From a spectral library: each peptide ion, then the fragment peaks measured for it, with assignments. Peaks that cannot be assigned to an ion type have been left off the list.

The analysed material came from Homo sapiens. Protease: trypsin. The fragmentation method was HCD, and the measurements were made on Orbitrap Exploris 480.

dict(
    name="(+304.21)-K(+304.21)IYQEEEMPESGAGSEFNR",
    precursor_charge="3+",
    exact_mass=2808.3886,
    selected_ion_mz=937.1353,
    mzs=np.array([112.087,120.081,175.119,289.162,305.215,369.262,425.805,436.231,635.887,700.407,737.518,764.929,765.430,837.386,924.417,1053.458,1150.512,1281.556,1539.637]),
    intensities=np.array([20,18,83,16,32,18,41,16,24,42,21,39,41,34,50,17,100,25,14]),
    ann=["immonium R-NH3","immonium F","y1","y2","whole tag","b1++","b2++","y3","b5++","b6++","b1","b7++","b7++ M+1","y8","y9","y10","y11","y12","y14"]
)
Posterior probability: 0.99

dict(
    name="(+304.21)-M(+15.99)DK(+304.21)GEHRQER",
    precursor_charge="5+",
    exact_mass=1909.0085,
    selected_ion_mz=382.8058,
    mzs=np.array([110.071,112.087,158.092,175.119,304.162,305.214,354.681,363.193,432.219,447.714,452.249,456.226,503.277]),
    intensities=np.array([84,16,6,46,5,100,9,20,5,5,15,37,8]),
    ann=["immonium H","immonium R-NH3","y1-NH3","y1","y2","whole tag","y5-NH3++","y5++","y3","y7-NH3++","b1","y7++","b2-CH4SO"]
)
Posterior probability: 0.99

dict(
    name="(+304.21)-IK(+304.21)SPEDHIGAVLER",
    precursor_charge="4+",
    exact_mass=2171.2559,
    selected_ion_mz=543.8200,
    mzs=np.array([110.071,112.087,158.093,175.119,185.092,228.134,304.162,305.215,390.304,400.219,418.298,425.804,469.320,587.350,639.881,644.372,757.457,894.518,1235.637]),
    intensities=np.array([100,6,7,35,3,5,2,28,3,3,9,5,6,3,20,33,11,4,3]),
    ann=["immonium H","immonium R-NH3","y1-NH3","y1","int. SP","int. GAV","y2","whole tag","a1","y3-NH3","b1","b2++","b3++","y5","b6++","y6","y7","y8","y11"]
)
Posterior probability: 0.99